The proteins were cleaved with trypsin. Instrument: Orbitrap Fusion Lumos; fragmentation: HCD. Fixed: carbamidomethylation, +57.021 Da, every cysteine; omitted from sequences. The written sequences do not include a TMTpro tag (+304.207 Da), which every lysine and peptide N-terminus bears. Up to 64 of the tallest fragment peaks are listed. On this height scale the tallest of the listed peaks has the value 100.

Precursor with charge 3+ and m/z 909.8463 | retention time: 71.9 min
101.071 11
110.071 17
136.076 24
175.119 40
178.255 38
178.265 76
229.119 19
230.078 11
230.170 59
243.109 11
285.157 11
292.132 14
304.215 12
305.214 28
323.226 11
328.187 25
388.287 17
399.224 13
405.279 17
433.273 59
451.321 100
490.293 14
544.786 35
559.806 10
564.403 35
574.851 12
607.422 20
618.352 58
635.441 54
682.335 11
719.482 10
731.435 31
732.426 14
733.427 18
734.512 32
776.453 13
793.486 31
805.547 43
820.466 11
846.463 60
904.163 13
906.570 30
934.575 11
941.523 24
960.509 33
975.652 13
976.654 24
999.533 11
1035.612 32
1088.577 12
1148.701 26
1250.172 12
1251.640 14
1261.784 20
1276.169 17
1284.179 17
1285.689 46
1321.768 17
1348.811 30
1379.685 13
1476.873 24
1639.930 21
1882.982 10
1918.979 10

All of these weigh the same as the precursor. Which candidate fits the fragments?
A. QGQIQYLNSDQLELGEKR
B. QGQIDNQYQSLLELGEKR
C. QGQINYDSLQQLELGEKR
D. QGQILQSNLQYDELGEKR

B fits best. b and y ions that find a matching peak: 12 for A, 23 for B, 13 for C and 10 for D.

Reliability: 0.90
Ion assignments: 846.463 [b5], 433.273 [b1], 618.352 [b3], 175.119 [y1], 960.509 [b6], 1035.612 [y6], 731.435 [b4], 793.486 [y4], 1348.811 [y9], 906.570 [y5], 305.214 [whole tag], 1148.701 [y7], 136.076 [Y immonium], 941.523 [y13 2+], 1476.873 [y10], 1639.930 [y11], 607.422 [y2], 1261.784 [y8], 229.119 [internal-ID], 405.279 [a1], 292.132 [internal-QY], 1251.640 [b8], 490.293 [b2], 776.453 [y4-NH3], 1379.685 [b9], 904.163 [prec-NH3 3+], 304.215 [y2 2+], 1088.577 [b7], 574.851 [y7 2+], 101.071 [Q immonium], 243.109 [internal-NQ], 820.466 [y11 2+], 230.078 [internal-DN]